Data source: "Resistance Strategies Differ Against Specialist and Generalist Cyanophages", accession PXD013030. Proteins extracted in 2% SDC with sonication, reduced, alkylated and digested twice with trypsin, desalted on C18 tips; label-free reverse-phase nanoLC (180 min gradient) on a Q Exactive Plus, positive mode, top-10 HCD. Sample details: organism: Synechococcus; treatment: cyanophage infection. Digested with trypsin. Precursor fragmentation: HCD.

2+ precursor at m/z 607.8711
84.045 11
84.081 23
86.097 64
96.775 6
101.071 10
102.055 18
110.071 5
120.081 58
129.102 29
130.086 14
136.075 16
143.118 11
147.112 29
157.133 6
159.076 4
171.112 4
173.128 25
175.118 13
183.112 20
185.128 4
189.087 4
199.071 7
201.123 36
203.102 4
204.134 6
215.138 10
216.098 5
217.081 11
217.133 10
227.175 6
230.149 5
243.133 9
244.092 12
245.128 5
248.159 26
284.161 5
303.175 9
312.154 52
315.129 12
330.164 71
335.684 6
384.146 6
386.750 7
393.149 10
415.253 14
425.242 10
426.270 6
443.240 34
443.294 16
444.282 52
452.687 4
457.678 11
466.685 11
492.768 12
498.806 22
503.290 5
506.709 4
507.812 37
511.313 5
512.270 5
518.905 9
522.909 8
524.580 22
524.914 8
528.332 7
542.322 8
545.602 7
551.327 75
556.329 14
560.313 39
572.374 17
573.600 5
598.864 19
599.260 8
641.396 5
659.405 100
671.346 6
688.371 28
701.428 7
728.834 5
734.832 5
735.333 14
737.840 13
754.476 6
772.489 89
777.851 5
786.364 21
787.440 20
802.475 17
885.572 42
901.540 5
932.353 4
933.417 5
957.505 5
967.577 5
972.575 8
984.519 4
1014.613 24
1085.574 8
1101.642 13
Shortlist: {"LSELLSKPVTK": "firm"}
Molecular formula: C55H99N13O17
Calculated monoisotopic mass: 1213.7282 Da
Cleavages seen: 9 of 10
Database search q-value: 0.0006
Measured neutral mass: 1213.728 Da
Explained peaks: E-H2O immonium (84.045), K-NH3 immonium (84.081), L/I immonium (86.097), E immonium (102.055), y1-H2O (129.102), y1-NH3 (130.086), y1 (147.112), a2 (173.128), b2-H2O (183.112), internal SE-CO (189.087), internal SE-H2O (199.071), b2 (201.123), internal EL-CO (215.138), internal SE (217.081), internal LL (227.175), y2-H2O (230.149), internal EL (243.133), y2 (248.159), b3-H2O (312.154), b3 (330.164), y7++ (386.750), b4-H2O (425.242), y4-H2O (426.270), y8++ (443.294), y4 (444.282), y9-H2O++ (498.806), y9++ (507.812), y10-H2O++ (542.322), y10++ (551.327), b5 (556.329), y5 (572.374), parent-H2O++ (598.864), y6-H2O (641.396), y6 (659.405), y7-H2O (754.476), y7 (772.489), y8 (885.572), b9 (967.577), y9 (1014.613), y10 (1101.642)